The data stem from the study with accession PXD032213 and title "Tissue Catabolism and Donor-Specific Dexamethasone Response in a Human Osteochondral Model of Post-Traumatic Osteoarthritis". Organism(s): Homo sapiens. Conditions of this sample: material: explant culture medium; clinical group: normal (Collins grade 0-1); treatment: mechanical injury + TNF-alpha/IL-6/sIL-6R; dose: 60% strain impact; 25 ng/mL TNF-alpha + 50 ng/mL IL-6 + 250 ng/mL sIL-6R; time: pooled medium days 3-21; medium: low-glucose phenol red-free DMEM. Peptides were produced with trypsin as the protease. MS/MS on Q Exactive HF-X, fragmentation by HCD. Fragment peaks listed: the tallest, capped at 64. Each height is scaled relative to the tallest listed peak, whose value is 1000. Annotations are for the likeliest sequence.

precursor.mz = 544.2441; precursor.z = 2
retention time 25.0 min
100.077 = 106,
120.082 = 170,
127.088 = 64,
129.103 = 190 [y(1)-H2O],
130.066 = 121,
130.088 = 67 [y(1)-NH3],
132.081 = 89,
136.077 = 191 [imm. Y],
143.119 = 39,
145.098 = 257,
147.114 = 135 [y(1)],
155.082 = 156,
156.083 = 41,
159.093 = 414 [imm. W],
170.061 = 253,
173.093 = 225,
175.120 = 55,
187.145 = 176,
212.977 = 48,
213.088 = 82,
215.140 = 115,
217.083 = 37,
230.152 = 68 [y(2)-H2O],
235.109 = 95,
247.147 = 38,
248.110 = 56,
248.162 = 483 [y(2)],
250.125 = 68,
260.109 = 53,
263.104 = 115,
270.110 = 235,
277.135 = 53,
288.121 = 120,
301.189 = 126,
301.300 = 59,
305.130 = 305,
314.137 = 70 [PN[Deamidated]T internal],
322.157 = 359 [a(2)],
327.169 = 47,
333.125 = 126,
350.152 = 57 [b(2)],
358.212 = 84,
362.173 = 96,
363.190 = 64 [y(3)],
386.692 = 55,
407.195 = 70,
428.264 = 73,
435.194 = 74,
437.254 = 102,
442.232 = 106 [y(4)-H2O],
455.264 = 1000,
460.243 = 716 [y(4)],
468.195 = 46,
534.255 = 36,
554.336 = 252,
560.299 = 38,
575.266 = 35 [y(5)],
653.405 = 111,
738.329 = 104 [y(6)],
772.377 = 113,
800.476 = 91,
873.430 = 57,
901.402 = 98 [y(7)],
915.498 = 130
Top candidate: WYYDPN[Deamidated]TK
ID confidence: confident, 99%
PTMs: deamidation on N6 | Elemental formula: C52H66N10O16 | Explained intensity: 35% | Protein match: Collagen alpha-3(VI) chain (COL6A3, P12111) | Residues: 3128-3135 | Taxon: Homo sapiens | Residues the ladder does not order: none